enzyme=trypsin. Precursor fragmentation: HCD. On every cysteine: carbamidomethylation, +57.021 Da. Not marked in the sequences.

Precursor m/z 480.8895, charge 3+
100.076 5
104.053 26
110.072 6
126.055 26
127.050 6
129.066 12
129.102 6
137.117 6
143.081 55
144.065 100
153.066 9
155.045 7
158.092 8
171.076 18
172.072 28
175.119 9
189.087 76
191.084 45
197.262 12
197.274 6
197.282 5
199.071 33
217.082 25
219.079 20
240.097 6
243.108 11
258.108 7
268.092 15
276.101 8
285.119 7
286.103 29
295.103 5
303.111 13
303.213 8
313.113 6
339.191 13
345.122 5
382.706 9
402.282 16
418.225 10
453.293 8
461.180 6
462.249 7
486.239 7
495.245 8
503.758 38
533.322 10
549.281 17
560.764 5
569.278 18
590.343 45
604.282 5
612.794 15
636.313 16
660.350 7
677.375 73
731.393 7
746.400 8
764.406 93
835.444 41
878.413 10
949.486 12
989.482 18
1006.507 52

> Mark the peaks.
{"y7": 764.406, "a2": 189.087, "y6": 677.375, "y10": 1006.507, "internal SM-CO": 191.084, "y5": 590.343, "y8": 835.444, "y10^2": 503.758, "b2-H2O": 199.071, "b3-H2O": 286.103, "internal GN": 172.072, "immonium M": 104.053, "b2": 217.082, "internal SM": 219.079, "y11^2": 569.278, "y10-NH3": 989.482, "y3": 402.282, "y12^2": 612.794, "y6^2": 339.191, "internal MGN": 303.111, "y9": 949.486, "internal GNA": 243.108, "y4": 533.322, "y8^2": 418.225, "y7^2": 382.706, "internal SMG": 276.101, "y10-NH3^2": 495.245, "y2": 303.213, "y7-H2O": 746.400, "y6-NH3": 660.350, "y1-H2O": 129.102, "y11-NH3^2": 560.764, "y12-NH3^2": 604.282}

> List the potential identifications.
DTSMGNASSGMVRK
Estimated probability: 0.99

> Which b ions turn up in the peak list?
b2.

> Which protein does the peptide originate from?
E3 ubiquitin-protein ligase RNF113A (RNF113A, O15541), residues 167 to 180.